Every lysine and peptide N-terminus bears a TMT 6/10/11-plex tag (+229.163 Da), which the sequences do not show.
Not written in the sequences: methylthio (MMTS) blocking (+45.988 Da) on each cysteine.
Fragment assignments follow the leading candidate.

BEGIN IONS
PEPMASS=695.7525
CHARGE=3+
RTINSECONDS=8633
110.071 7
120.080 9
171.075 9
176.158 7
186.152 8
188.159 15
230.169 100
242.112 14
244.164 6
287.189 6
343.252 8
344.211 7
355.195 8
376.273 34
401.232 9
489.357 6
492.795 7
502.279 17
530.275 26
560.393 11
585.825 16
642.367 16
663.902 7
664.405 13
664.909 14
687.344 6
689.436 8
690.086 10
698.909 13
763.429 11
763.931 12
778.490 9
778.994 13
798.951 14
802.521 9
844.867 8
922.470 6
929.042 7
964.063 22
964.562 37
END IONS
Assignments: [(230.169, "whole tag"), (287.189, "b(1)"), (344.211, "b(2)"), (376.273, "y(1)"), (401.232, "b(3)"), (489.357, "y(2)"), (492.795, "b(6) 2+"), (502.279, "a(4)"), (530.275, "b(4)"), (560.393, "y(3)"), (585.825, "b(8) 2+"), (642.367, "b(9) 2+"), (689.436, "y(4)"), (698.909, "b(10) 2+"), (763.429, "b(11) 2+"), (763.931, "b(11) 2+ iso1"), (778.490, "y(10) 2+"), (778.994, "y(10) 2+ iso1"), (798.951, "b(12) 2+"), (802.521, "y(5)")]
Proposed sequence: GGGEPKGELLEAIK [secure, 99%]
Error: -4.5 ppm | Matched intensity: 61% | Observed mass: 2084.236 Da

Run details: Organisms in this study: Mus musculus and Rattus norvegicus. The enzyme used for digestion was trypsin. Instrument used: Q Exactive HF.